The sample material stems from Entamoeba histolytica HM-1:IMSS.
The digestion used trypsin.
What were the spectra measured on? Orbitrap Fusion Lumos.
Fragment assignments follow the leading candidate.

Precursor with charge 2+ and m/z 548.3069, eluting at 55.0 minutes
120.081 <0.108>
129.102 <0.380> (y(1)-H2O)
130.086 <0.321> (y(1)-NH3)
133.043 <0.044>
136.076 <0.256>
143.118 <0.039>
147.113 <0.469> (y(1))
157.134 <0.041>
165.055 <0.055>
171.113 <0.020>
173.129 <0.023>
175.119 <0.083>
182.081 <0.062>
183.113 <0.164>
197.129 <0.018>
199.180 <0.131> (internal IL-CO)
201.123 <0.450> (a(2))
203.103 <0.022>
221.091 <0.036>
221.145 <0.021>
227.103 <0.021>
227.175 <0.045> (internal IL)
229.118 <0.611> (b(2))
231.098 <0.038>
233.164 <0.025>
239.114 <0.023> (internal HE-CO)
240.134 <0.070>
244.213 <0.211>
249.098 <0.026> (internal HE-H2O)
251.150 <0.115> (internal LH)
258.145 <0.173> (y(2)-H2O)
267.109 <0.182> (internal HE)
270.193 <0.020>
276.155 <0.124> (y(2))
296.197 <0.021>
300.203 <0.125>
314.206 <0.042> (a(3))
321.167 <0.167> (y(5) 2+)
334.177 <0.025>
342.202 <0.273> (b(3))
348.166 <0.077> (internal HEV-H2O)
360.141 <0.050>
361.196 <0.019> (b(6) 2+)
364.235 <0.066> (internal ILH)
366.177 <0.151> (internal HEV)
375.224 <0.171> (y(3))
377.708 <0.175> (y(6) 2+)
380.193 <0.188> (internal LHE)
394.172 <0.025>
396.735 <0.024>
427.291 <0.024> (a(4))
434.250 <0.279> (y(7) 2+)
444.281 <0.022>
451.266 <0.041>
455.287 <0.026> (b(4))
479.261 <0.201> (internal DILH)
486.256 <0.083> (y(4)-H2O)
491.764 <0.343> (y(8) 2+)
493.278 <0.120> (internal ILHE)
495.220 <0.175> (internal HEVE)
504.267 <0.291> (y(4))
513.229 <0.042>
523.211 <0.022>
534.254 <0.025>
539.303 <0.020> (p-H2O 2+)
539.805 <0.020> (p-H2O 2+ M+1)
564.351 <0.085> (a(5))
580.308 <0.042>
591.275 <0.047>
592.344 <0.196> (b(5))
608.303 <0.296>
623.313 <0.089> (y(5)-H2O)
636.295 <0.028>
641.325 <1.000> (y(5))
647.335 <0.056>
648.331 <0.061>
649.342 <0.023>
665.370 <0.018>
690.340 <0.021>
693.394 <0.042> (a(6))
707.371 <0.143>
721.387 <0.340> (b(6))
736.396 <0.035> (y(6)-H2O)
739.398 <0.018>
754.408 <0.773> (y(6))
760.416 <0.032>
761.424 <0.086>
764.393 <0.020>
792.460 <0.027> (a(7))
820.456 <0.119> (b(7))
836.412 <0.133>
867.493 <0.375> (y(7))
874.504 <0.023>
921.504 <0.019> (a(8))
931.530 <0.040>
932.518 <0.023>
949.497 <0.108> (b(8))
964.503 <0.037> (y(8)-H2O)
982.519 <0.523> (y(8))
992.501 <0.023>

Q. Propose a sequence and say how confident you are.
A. LDILHEVEK
Assignment confidence: 99%

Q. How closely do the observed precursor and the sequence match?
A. The error is +1.9 ppm, given a calculated m/z of 548.3059.

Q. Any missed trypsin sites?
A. Missed sites: 0.

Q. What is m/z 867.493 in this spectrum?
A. Peak m/z 867.493 -> y(7): the last 7 residues (ILHEVEK), charge 1+.

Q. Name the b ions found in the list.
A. b2, b3, b4, b5, b6, b7 and b8.